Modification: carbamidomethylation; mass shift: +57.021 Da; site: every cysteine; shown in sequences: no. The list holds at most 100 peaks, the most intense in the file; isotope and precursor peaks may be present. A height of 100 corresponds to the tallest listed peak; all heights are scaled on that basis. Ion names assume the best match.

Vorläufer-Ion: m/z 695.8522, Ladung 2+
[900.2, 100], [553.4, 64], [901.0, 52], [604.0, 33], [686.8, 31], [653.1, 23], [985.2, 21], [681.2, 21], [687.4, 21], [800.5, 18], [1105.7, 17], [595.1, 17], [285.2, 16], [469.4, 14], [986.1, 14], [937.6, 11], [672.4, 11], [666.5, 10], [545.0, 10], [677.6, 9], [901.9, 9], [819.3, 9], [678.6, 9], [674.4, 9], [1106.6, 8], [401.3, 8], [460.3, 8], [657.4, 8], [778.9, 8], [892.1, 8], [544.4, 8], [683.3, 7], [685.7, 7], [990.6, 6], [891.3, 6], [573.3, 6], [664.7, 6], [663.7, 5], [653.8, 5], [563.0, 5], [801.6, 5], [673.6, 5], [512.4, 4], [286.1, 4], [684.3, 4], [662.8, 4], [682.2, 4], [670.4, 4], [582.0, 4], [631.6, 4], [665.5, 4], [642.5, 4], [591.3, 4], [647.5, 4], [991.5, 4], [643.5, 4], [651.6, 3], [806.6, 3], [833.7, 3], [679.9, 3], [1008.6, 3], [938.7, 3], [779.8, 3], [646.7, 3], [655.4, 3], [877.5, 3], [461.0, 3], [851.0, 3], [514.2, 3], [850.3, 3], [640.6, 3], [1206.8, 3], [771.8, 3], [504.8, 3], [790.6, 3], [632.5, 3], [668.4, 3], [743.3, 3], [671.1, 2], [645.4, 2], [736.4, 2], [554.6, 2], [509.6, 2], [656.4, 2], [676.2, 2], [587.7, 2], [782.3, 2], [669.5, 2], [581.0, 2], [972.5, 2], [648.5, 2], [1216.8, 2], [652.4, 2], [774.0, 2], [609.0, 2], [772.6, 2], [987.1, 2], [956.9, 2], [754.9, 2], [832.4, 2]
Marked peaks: 401.3 = y3 +PER | 642.5 = y5 +QL | 800.5 = y7 +TG | 937.6 = y8 +H | 469.4 = y8^2 | 1008.6 = y9 +A | 1105.7 = y10 +P | 553.4 = y10^2 | 1206.8 = y11 +T | 604.0 = y11^2 | 591.3 = b6 | 877.5 = b9 +TGQ | 1216.8 = b12 +LPE | 460.3 = y8-H2O^2 | 595.1 = y11-H2O^2 | 573.3 = b6-H2O | 674.4 = b7-H2O | 972.5 = b10-H2O | 686.8 = precursor-H2O^2 | 801.6 = y7 iso1 | 938.7 = y8 iso1 | 1106.6 = y10 iso1
Potential peptides:
1. SPTPAHTGQLPER | 99%
Molecular formula: C59H95N19O20
Intensity explained: 33%
Backbone bonds with an ion: 9 of 12
Protein match: Uncharacterized protein (CHLRE_06g278097v5, A8J980)
Protein positions: 142-154
Order taken from the database: S1-P2, T7-G8, P11-E12

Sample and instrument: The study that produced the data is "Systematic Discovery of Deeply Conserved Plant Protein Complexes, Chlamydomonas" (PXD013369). In terms of species, the sample is from Chlamydomonas reinhardtii. Sample conditions: run type: fraction series; strain: UTEX 2337 (cell wall-less); material: whole cells; extract: nuclear extract (CelLytic PN kit); method: size exclusion fractionation (BioSep-SEC-s4000), Orbitrap Fusion; fraction: 34. Proteins were proteolysed with trypsin. Fragments were measured at unit resolution, so match them within 0.5 m/z.